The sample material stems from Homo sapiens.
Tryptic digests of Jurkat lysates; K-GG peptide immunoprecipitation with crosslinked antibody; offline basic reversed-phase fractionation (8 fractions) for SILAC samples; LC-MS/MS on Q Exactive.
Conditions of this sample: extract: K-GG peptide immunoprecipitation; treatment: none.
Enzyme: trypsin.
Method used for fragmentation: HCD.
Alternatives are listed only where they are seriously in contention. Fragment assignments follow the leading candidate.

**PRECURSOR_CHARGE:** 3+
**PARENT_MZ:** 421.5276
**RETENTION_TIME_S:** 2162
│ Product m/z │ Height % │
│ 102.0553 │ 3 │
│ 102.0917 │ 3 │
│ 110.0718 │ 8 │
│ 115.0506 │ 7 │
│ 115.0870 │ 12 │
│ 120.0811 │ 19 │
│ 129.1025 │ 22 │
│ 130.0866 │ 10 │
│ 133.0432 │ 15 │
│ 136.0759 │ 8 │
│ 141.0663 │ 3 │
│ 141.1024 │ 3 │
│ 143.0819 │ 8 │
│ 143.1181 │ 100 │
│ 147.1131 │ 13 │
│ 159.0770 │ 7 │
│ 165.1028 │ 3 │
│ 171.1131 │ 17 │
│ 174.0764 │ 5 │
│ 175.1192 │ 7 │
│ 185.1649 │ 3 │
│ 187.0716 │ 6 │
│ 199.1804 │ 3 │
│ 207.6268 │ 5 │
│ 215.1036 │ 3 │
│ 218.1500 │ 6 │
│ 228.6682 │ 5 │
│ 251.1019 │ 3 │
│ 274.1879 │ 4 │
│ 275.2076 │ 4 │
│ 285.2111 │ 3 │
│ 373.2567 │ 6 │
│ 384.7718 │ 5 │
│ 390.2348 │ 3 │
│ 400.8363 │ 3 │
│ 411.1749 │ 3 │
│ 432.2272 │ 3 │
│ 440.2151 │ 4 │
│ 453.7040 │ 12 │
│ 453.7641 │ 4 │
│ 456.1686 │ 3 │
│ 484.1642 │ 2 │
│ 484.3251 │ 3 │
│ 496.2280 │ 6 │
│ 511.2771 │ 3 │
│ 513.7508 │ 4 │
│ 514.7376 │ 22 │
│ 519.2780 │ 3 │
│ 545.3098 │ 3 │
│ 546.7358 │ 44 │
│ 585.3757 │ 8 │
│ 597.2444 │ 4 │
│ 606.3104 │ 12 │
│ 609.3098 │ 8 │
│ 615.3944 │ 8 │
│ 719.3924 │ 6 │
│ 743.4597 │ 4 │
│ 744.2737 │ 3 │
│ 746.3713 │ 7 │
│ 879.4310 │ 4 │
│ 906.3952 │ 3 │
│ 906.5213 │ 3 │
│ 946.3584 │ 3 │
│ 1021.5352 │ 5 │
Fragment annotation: a2 143.1181; y9^2+ 546.7358; y1-18 129.1025; y9-64^2+ 514.7376; b2 171.1131; immonium C(cam) 133.0432; y1 147.1131; y7^2+ 453.7040; y1-17 130.0866; y5 609.3098; immonium H 110.0718; GE-28 internal 159.0770; y6 746.3713; y4 496.2280; y2 218.1500; GE internal 187.0716; y4-64 432.2272; y5-64 545.3098; immonium E 102.0553; y7 906.3952; GEC[+57.0215]H internal 484.1642
Sequences that fit:
1) GLGEC[+57.0215]HLM[+15.9949]MAK, probability 55%
2) GLGEC[+57.0215]HLMM[+15.9949]AK, probability 45%
Protein match: Superkiller complex protein 3 (SKIC3, Q6PGP7)
Location: 671-681